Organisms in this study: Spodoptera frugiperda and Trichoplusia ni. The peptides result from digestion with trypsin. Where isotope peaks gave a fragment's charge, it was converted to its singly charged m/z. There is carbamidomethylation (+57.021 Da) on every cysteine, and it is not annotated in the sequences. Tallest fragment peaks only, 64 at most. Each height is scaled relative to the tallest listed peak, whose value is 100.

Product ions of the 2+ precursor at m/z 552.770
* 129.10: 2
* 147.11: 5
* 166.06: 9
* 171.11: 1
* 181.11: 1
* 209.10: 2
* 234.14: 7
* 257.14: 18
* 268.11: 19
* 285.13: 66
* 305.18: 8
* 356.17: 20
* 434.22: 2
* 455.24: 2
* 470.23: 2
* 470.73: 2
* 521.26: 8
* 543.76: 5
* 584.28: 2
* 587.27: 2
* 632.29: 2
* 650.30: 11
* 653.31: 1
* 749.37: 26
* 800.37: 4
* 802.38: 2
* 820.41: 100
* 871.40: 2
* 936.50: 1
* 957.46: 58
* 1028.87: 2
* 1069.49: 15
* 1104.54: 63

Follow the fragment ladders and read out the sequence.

The precursor ion at m/z 552.770 carries charge 2+, so its neutral mass is 1103.525 Da.

The y series is read from the C-terminus and starts from water plus a proton (19.018):
y1 147.11: +128.09 = K
y2 234.14: +87.03 = S
y3 305.18: +71.04 = A
y4 434.22: +129.04 = E
y5 521.26: +87.04 = S
y6 650.30: +129.04 = E
y7 749.37: +99.07 = V
y8 820.41: +71.04 = A
y9 957.46: +137.05 = H
What is left from the last y ion to MH+: 147.07 = F

b fragments, read from the N-terminus, starting with one proton (1.007):
b2 285.13: +284.12 = tentatively F + H, order unknown
b3 356.17: +71.04 = A
b4 455.24: +99.07 = V
b5 584.28: +129.04 = E
b7 800.37: +216.09 = tentatively D + T, or E + S, order unknown
b8 871.40: +71.03 = A
Delta mass, final b ion to full peptide (MH+ minus water): 215.12 = tentatively K + S, order unknown

The matched peptide reads FHAVESEASK and has a calculated mass of 1103.525 Da.

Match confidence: 0.99
Identified fragments:
ion	m/z
y1	147.11
y2	234.14
y3	305.18
y4	434.22
y5	521.26
y6	650.30
y7	749.37
y8	820.41
y9	957.46
b2	285.13
b3	356.17
b4	455.24
b5	584.28
b7	800.37
b8	871.40
y1-H2O	129.10
y6-H2O	632.29
y9-H2O 2+	470.23
y9-NH3 2+	470.73
b6-H2O	653.31
a2	257.14
precursor-H2O 2+	543.76
precursor	1104.54
int. AV	171.11
int. HA-CO	181.11
int. HA	209.10